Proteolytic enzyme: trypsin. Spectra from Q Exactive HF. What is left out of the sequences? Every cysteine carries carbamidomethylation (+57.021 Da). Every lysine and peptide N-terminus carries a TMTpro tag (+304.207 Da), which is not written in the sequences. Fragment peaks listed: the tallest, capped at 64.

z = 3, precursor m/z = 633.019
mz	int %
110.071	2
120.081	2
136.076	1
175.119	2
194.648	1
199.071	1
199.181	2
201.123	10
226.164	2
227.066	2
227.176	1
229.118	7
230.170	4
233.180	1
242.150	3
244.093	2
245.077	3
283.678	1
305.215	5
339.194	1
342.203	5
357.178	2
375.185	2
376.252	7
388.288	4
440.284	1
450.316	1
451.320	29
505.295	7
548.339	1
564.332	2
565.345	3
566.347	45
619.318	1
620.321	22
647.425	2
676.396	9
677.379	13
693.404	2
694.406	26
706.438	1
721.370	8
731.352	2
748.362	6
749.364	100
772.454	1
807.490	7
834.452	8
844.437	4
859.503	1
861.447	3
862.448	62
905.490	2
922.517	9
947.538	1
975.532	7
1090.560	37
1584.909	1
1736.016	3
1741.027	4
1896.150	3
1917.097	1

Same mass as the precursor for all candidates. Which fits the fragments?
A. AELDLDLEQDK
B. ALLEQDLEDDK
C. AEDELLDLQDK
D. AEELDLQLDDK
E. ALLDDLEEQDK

Choose C, AEDELLDLQDK. The b and y ions that match come to 7 for A, 5 for B, 14 for C, 9 for D and 6 for E.

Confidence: firm
Marked peaks: [(451.32, "y1"), (226.16, "y1^2"), (566.35, "y2"), (283.68, "y2^2"), (694.41, "y3"), (807.49, "y4"), (922.52, "y5"), (376.25, "b1"), (505.30, "b2"), (620.32, "b3"), (749.36, "b4"), (862.45, "b5"), (975.53, "b6"), (1090.56, "b7"), (548.34, "y2-H2O"), (676.40, "y3-H2O"), (677.38, "y3-NH3"), (339.19, "y3-NH3^2"), (905.49, "y5-NH3"), (731.35, "b4-H2O"), (844.44, "b5-H2O"), (721.37, "a4"), (834.45, "a5"), (947.54, "a6"), (199.18, "int LL-CO"), (201.12, "int LD-CO"), (227.07, "int ED-H2O"), (227.18, "int LL"), (229.12, "int LD"), (242.15, "int LQ"), (244.09, "int QD"), (245.08, "int ED"), (342.20, "int LLD"), (357.18, "int DLQ"), (305.22, "intact tag")]